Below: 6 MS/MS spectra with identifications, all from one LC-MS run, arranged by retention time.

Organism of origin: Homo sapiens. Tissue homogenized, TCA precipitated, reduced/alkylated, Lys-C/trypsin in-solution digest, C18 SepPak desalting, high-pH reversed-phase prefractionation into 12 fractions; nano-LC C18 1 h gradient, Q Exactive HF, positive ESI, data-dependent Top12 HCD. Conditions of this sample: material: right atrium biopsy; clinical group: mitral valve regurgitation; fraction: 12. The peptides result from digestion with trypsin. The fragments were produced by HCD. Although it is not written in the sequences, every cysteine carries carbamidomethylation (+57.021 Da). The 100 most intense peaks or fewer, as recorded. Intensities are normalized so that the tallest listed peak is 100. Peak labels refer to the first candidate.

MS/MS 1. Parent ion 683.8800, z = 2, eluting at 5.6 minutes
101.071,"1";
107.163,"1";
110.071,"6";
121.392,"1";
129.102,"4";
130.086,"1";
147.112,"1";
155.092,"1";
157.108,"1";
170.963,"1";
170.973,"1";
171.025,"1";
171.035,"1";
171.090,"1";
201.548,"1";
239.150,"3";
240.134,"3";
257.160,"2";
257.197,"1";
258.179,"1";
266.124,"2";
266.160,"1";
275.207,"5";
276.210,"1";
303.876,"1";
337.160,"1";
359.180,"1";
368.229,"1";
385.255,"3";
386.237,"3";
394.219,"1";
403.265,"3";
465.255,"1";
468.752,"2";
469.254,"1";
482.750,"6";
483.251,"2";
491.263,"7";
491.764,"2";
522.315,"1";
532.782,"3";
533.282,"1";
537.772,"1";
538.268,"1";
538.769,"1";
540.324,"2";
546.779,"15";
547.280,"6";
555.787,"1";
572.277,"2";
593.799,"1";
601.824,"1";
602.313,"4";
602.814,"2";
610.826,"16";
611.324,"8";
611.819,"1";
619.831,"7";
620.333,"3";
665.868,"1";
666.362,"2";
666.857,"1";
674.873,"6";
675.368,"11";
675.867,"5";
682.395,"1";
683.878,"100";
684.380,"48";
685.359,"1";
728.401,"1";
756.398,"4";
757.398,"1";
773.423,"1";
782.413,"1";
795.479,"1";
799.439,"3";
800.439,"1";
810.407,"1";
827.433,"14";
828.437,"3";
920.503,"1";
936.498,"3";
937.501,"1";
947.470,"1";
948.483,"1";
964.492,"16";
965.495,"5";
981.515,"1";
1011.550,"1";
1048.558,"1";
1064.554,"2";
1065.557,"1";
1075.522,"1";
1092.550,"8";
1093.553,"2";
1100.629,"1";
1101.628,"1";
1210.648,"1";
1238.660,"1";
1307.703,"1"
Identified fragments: [(101.071, "imm. Q"), (110.071, "imm. H"), (129.102, "y1-H2O"), (130.086, "y1-NH3"), (147.112, "y1"), (257.160, "internal-QK"), (257.197, "y2-H2O"), (258.179, "y2-NH3"), (266.124, "internal-HQ"), (275.207, "y2"), (276.210, "y2 iso1"), (337.160, "internal-AHQ"), (385.255, "y3-H2O"), (386.237, "y3-NH3"), (394.219, "internal-HQK"), (403.265, "y3"), (465.255, "internal-AHQK"), (482.750, "b9++"), (483.251, "b9++ iso1"), (522.315, "y4-H2O"), (537.772, "b10-H2O++"), (538.268, "b10-NH3++"), (538.769, "b10-NH3++ iso1"), (540.324, "y4"), (546.779, "b10++"), (547.280, "b10++ iso1"), (572.277, "b5"), (601.824, "b11-H2O++"), (602.313, "b11-NH3++"), (602.814, "b11-NH3++ iso1"), (610.826, "b11++"), (611.324, "b11++ iso1"), (674.873, "precursor-H2O++"), (675.368, "precursor-NH3++"), (675.867, "precursor-NH3++ iso1"), (683.878, "precursor++"), (684.380, "precursor++ iso1"), (728.401, "a7"), (756.398, "b7"), (757.398, "b7 iso1"), (795.479, "y7"), (799.439, "a8"), (800.439, "a8 iso1"), (810.407, "b8-NH3"), (827.433, "b8"), (828.437, "b8 iso1"), (936.498, "a9"), (937.501, "a9 iso1"), (947.470, "b9-NH3"), (964.492, "b9"), (965.495, "b9 iso1"), (1011.550, "y9"), (1064.554, "a10"), (1065.557, "a10 iso1"), (1075.522, "b10-NH3"), (1092.550, "b10"), (1093.553, "b10 iso1"), (1210.648, "y11")]
Leading candidate: RAQSELAAHQKK
Estimated probability: 99%
Formula: C57H99N21O18; Bond coverage: 8 of 11; Source protein: Proteasome subunit alpha type-1 (PSMA1, P25786); Protein's organism: Homo sapiens

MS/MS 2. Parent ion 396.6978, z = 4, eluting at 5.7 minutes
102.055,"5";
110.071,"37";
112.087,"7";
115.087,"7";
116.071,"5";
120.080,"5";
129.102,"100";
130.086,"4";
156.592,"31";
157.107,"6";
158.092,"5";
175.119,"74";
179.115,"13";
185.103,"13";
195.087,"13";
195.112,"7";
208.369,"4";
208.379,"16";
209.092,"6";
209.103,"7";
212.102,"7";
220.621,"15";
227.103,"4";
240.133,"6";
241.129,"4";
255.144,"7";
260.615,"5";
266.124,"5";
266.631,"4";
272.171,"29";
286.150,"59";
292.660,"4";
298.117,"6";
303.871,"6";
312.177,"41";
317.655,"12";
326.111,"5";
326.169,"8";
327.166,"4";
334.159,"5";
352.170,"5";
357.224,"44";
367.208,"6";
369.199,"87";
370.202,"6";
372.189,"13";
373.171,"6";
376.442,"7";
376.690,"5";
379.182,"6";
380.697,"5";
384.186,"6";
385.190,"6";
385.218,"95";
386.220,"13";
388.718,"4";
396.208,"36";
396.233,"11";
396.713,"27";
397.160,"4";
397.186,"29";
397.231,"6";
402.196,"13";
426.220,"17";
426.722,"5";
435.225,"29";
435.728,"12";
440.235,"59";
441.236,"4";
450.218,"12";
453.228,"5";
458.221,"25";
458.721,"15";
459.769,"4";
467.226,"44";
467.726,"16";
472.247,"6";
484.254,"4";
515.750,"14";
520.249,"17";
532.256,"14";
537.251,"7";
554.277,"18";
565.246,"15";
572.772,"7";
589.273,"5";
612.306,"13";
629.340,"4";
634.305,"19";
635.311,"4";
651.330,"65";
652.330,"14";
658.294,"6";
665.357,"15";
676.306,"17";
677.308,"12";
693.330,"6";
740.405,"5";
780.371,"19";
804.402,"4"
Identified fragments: [(102.055, "imm. E"), (110.071, "imm. H"), (112.087, "imm. R-NH3"), (156.592, "y2++"), (157.107, "y1-H2O"), (158.092, "y1-NH3"), (175.119, "y1"), (185.103, "y3++"), (195.087, "internal-GH"), (209.092, "internal-EP-H2O"), (212.102, "internal-PN"), (220.621, "y4++"), (227.103, "internal-EP"), (266.124, "internal-AGH"), (266.631, "b4++"), (286.150, "b2"), (312.177, "y2"), (317.655, "y6-NH3++"), (326.169, "y6++"), (352.170, "y3-NH3"), (357.224, "a3"), (367.208, "b3-H2O"), (369.199, "y3"), (370.202, "y3 iso1"), (380.697, "precursor-CH4SO++++"), (385.218, "b3"), (386.220, "b3 iso1"), (402.196, "internal-GSKE"), (440.235, "y4"), (441.236, "y4 iso1"), (458.221, "b8-H2O++"), (458.721, "b8-H2O++ iso1"), (467.226, "b8++"), (467.726, "b8++ iso1"), (515.750, "b9++"), (532.256, "b4"), (537.251, "y5-NH3"), (554.277, "y5"), (572.772, "b10++"), (589.273, "b5"), (612.306, "b6-CH4SO"), (634.305, "y6-NH3"), (635.311, "y6-NH3 iso1"), (651.330, "y6"), (652.330, "y6 iso1"), (658.294, "b6-H2O"), (676.306, "b6"), (677.308, "b6 iso1"), (740.405, "b7-CH4SO"), (780.371, "y7"), (804.402, "b7")]
Leading candidate: REVM[Oxidation]GSKEPNAGHR
Estimated probability: 99%
Formula: C63H106N24O22S; Bond coverage: 12 of 13; Source protein: NAD-dependent protein deacylase sirtuin-5, mitochondrial (SIRT5, Q9NXA8); Protein's organism: Homo sapiens

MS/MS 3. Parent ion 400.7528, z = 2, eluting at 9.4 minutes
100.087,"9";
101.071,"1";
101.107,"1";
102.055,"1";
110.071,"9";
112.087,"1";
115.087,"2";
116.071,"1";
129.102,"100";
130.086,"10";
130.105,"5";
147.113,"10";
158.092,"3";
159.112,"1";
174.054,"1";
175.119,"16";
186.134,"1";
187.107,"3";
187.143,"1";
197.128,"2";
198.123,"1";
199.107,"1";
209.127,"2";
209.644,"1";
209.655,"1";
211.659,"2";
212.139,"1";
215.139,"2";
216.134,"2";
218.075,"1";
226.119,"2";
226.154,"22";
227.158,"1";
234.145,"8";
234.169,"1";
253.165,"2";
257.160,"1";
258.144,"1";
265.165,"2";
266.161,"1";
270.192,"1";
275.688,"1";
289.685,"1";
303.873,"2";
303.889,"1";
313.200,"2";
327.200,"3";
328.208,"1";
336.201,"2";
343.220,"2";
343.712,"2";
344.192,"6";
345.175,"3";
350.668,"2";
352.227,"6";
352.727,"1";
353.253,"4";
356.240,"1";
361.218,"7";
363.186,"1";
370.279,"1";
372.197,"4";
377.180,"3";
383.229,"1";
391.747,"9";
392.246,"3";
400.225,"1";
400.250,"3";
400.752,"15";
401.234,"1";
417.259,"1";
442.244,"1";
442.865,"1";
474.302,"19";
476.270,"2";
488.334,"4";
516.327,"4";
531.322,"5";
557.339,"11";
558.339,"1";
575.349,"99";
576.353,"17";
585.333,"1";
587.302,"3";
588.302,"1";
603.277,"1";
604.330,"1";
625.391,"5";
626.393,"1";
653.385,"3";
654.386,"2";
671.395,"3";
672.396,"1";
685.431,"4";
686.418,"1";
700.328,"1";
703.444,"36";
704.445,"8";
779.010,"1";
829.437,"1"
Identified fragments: [(101.107, "imm. K"), (112.087, "imm. R-NH3"), (158.092, "y1-NH3"), (159.112, "internal-SV-CO"), (175.119, "y1"), (187.107, "internal-SV"), (187.143, "internal-TI-CO"), (197.128, "internal-TI-H2O"), (209.127, "b2-NH3"), (215.139, "internal-TI"), (226.154, "b2"), (227.158, "b2 iso1"), (257.160, "y2-NH3"), (327.200, "b3"), (343.220, "y6-H2O++"), (343.712, "y6-NH3++"), (344.192, "y3-NH3"), (352.227, "y6++"), (352.727, "y6++ iso1"), (361.218, "y3"), (391.747, "precursor-H2O++"), (392.246, "precursor-H2O++ iso1"), (400.752, "precursor++"), (474.302, "y4"), (557.339, "y5-H2O"), (558.339, "y5-H2O iso1"), (575.349, "y5"), (576.353, "y5 iso1"), (685.431, "y6-H2O"), (686.418, "y6-NH3"), (703.444, "y6"), (704.445, "y6 iso1")]
Leading candidate: PKTISVR
Estimated probability: 99%
Formula: C35H65N11O10; Bond coverage: 5 of 6; Source protein: Moesin (MSN, P26038); Protein's organism: Homo sapiens
Likely interfering peptide: KKIPQQLESK [z=3] - y1 147.113, y2 234.145, y3 363.186, b3 370.279, y4 476.270, y5 604.330, y7 829.437

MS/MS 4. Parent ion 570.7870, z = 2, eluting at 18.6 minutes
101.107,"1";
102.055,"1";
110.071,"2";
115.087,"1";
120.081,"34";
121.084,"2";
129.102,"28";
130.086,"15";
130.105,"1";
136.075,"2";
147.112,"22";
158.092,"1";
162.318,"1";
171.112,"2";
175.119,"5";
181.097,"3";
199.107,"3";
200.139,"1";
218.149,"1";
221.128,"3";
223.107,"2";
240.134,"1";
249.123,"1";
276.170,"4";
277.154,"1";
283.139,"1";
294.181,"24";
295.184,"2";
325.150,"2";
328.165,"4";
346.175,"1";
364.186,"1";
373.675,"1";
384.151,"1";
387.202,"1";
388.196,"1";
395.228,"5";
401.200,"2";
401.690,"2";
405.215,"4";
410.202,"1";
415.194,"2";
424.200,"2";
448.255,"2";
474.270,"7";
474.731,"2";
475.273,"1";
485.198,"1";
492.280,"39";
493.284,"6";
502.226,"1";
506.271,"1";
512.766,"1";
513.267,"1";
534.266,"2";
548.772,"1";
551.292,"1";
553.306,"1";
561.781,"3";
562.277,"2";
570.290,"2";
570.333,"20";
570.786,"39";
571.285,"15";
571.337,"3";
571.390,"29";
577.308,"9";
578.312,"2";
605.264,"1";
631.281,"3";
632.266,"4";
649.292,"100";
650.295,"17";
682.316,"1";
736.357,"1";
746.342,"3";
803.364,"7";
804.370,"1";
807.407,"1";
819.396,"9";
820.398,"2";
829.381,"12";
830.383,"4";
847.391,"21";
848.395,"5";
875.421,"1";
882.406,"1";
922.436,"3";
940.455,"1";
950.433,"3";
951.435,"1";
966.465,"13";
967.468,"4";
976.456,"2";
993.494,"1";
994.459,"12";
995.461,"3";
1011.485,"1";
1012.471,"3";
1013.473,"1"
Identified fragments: [(101.107, "imm. K"), (102.055, "imm. E"), (120.081, "imm. F"), (121.084, "imm. F iso1"), (129.102, "y1-H2O"), (130.086, "y1-NH3"), (130.105, "y1-H2O iso1"), (147.112, "y1"), (171.112, "internal-PT-CO"), (181.097, "internal-PT-H2O"), (199.107, "internal-PT"), (221.128, "a2"), (249.123, "b2"), (276.170, "y2-H2O"), (277.154, "y2-NH3"), (294.181, "y2"), (295.184, "y2 iso1"), (325.150, "b5++"), (328.165, "internal-PTF-H2O"), (346.175, "internal-PTF"), (373.675, "b6++"), (388.196, "b3-NH3"), (395.228, "y3"), (415.194, "b7-H2O++"), (424.200, "b7++"), (474.270, "y4-H2O"), (475.273, "y4-H2O iso1"), (492.280, "y4"), (493.284, "y4 iso1"), (502.226, "internal-TRED"), (506.271, "a4"), (534.266, "b4"), (561.781, "precursor-H2O++"), (562.277, "precursor-H2O++ iso1"), (570.786, "precursor++"), (571.285, "precursor++ iso1"), (631.281, "b5-H2O"), (632.266, "b5-NH3"), (649.292, "b5"), (650.295, "b5 iso1"), (736.357, "y6"), (746.342, "b6"), (819.396, "a7"), (820.398, "a7 iso1"), (829.381, "b7-H2O"), (830.383, "b7-H2O iso1"), (847.391, "b7"), (848.395, "b7 iso1"), (875.421, "y7-NH3"), (966.465, "a8"), (967.468, "a8 iso1"), (976.456, "b8-H2O"), (993.494, "y8"), (994.459, "b8"), (995.461, "b8 iso1")]
Leading candidate: FTREDPTFK
Estimated probability: 99%
Formula: C52H77N13O16; Bond coverage: 8 of 8; Source protein: Elongation factor G, mitochondrial (GFM1, Q96RP9); Protein's organism: Homo sapiens

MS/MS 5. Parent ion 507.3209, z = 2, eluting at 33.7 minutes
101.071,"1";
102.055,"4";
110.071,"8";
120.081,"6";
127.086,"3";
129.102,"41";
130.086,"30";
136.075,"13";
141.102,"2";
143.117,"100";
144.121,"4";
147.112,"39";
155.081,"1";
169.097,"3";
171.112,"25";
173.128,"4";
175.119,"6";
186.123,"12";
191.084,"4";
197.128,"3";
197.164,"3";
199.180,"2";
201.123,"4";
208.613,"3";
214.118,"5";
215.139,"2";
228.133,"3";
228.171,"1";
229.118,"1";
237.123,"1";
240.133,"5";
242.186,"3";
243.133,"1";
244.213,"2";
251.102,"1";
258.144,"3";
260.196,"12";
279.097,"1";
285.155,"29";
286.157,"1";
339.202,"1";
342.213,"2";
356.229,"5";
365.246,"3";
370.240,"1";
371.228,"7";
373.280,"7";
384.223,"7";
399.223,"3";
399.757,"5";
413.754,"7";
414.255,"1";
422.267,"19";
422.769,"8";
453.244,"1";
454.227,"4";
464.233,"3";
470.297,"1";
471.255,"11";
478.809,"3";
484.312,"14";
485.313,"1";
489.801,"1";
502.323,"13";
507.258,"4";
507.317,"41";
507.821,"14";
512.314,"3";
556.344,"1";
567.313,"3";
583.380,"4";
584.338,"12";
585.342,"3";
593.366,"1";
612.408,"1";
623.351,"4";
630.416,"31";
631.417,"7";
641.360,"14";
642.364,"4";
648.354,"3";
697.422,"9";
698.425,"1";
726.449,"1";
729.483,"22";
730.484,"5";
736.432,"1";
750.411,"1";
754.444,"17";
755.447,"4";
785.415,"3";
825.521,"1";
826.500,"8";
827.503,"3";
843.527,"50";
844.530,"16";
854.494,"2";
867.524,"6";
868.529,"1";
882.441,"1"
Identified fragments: [(102.055, "imm. E"), (129.102, "y1-H2O"), (130.086, "y1-NH3"), (143.117, "a2"), (144.121, "a2 iso1"), (147.112, "y1"), (171.112, "b2"), (186.123, "internal-NV-CO"), (214.118, "internal-NV"), (215.139, "internal-EI-CO"), (228.133, "internal-IN"), (228.171, "internal-VK"), (240.133, "internal-KE-H2O"), (242.186, "y2-H2O"), (243.133, "internal-EI"), (258.144, "internal-KE"), (260.196, "y2"), (285.155, "b3"), (286.157, "b3 iso1"), (342.213, "internal-NVK"), (356.229, "a4"), (365.246, "y6++"), (371.228, "internal-KEI"), (373.280, "y3"), (384.223, "b4"), (413.754, "y7-NH3++"), (414.255, "y7-NH3++ iso1"), (422.267, "y7++"), (422.769, "y7++ iso1"), (470.297, "y8-NH3++"), (471.255, "internal-NVKE"), (478.809, "y8++"), (484.312, "y4-H2O"), (485.313, "y4-H2O iso1"), (502.323, "y4"), (507.317, "precursor++"), (507.821, "precursor++ iso1"), (512.314, "b5"), (612.408, "y5-H2O"), (623.351, "b6-H2O"), (630.416, "y5"), (631.417, "y5 iso1"), (641.360, "b6"), (642.364, "b6 iso1"), (726.449, "a7"), (729.483, "y6"), (730.484, "y6 iso1"), (736.432, "b7-H2O"), (754.444, "b7"), (755.447, "b7 iso1"), (825.521, "y7-H2O"), (826.500, "y7-NH3"), (827.503, "y7-NH3 iso1"), (843.527, "y7"), (844.530, "y7 iso1"), (867.524, "b8"), (868.529, "b8 iso1")]
Leading candidate: GINVKEILK
Estimated probability: 99%
Formula: C46H84N12O13; Bond coverage: 8 of 8; Source protein: Neurobeachin (NBEA, Q8NFP9); Protein's organism: Homo sapiens

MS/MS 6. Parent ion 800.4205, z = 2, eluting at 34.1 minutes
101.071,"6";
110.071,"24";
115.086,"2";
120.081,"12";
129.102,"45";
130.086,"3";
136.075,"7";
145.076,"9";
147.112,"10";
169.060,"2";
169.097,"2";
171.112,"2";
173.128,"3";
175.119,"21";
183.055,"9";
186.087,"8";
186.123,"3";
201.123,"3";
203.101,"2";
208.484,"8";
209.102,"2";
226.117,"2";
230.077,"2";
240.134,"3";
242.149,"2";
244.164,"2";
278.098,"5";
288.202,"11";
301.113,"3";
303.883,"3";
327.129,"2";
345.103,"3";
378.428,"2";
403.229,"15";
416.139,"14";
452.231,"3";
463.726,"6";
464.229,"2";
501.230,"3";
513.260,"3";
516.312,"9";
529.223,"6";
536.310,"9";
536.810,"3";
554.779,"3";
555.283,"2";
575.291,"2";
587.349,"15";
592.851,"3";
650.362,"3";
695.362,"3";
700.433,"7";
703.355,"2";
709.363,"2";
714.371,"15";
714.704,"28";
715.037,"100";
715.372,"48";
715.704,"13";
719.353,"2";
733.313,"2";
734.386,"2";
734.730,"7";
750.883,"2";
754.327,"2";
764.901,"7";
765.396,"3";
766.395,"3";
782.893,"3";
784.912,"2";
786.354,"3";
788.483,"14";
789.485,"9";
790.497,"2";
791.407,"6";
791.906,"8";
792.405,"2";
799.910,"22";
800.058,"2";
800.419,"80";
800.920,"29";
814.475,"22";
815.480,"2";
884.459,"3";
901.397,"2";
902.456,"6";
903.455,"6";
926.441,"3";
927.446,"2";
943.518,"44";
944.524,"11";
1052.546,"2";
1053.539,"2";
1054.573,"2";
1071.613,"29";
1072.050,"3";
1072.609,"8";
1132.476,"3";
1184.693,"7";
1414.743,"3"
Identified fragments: [(169.060, "b2-NH3"), (175.119, "y1"), (186.087, "b2"), (301.113, "b3"), (345.103, "internal-NDD"), (403.229, "y3"), (416.139, "b4"), (501.230, "a5"), (516.312, "y4"), (529.223, "b5"), (536.310, "y9++"), (536.810, "y9++ iso1"), (587.349, "y5"), (592.851, "y10++"), (650.362, "y11++"), (700.433, "y6"), (764.901, "y13++"), (765.396, "y13++ iso1"), (786.354, "b7"), (791.407, "precursor-H2O++"), (791.906, "precursor-NH3++"), (792.405, "precursor-NH3++ iso1"), (800.419, "precursor++"), (800.920, "precursor++ iso1"), (814.475, "y7"), (815.480, "y7 iso1"), (943.518, "y8"), (944.524, "y8 iso1"), (1071.613, "y9"), (1072.609, "y9 iso1"), (1184.693, "y10"), (1414.743, "y12")]
Leading candidate: ANDDLKENIAIVER
Estimated probability: 99%
Formula: C67H114N20O25; Bond coverage: 12 of 13